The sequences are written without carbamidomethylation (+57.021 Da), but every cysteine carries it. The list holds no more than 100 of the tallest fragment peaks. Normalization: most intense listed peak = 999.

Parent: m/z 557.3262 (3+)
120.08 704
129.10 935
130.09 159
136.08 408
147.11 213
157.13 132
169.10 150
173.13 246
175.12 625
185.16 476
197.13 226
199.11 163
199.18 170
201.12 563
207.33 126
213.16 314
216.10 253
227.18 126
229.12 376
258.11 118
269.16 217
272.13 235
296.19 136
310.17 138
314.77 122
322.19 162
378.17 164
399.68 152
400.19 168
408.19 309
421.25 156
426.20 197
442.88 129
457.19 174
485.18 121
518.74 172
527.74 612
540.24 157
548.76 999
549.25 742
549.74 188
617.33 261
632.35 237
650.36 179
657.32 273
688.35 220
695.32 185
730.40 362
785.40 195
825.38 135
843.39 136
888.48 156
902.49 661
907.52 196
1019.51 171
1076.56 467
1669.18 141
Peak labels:
147.11  y1 +K
310.17  y2 +Y
907.52  y8
322.19  b3 +AHL
421.25  b4 +V
650.36  b6 +QT
129.10  y1-H2O
130.09  y1-NH3
632.35  b6-H2O
136.08  Y immonium
Proposed peptides:
1. AHLVQTIGNTIVLYK (confidence 0.90)
Modified residues: none
Calculated mass: 1668.9563 Da
Explained intensity: 17%
Bonds covered: 6 of 14
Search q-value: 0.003
Source protein: RNA-binding protein (BATR1942_11145, A0ABM5LZD7)
Position in protein: 71-85
Precursor neutral mass: 1668.957 Da
Order not shown by the fragments: A1-L3, Q5-T6, G8-L13

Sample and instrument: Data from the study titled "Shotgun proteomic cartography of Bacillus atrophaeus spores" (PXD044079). The sample material stems from Bacillus atrophaeus ATCC 9372. Sample conditions: strain: ATCC 9372; material: spores; extract: SDS-PAGE single band, trypsin digest. Digestion enzyme: trypsin. The spectra were recorded on Q Exactive HF.